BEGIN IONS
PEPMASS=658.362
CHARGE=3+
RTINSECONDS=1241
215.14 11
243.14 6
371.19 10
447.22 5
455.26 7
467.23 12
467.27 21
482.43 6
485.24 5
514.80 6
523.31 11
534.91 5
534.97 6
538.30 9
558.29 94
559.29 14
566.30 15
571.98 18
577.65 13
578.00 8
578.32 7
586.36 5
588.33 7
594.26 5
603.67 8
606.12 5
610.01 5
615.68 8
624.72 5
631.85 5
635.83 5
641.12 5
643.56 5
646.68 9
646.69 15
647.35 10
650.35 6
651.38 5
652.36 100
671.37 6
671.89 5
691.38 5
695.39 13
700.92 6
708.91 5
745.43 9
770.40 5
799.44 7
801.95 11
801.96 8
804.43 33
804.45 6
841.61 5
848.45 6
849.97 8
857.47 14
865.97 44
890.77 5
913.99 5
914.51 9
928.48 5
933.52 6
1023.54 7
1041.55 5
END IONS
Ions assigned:
- y5, 558.29
- y7 +FV, 804.43
- y9^2+ +LK, 523.31
- y12^2+ +KSE, 695.39
- y14^2+ +NV, 801.95
- y14^3+, 534.97
- y15^2+ +Q, 865.97
- y15^3+, 577.65
- b2 +EI, 243.14
- b3 +Q, 371.19
- b4 +N, 485.24
- b7 +VKS, 799.44
- b8 +E, 928.48
- b9 +L, 1041.55
- b16^2+, 913.99
- y8-H2O, 914.51
- y9-NH3^2+, 514.80
- y15-NH3^2+, 857.47
- b4-H2O, 467.23
- b5-H2O, 566.30
- b9-H2O, 1023.54
- b11-NH3^2+, 650.35
- a2, 215.14
- parent-H2O^3+, 652.36
- int. IQNV, 455.26
Candidate: EIQNVKSELKFVPKGEQ
How sure: 0.99
Elemental formula: C88H145N23O28
Monoisotopic mass: 1972.0629 Da
Intensity explained: 62%
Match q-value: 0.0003
Protein: Small muscular protein (Smpx, Q9DC77)

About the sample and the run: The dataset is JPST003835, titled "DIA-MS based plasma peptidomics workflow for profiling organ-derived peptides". The sample is from Mus musculus. Recorded for this sample: material: muscle; extract: endogenous peptide extract. Digestion enzyme: none used. For these measurements the instrument was timsTOF HT.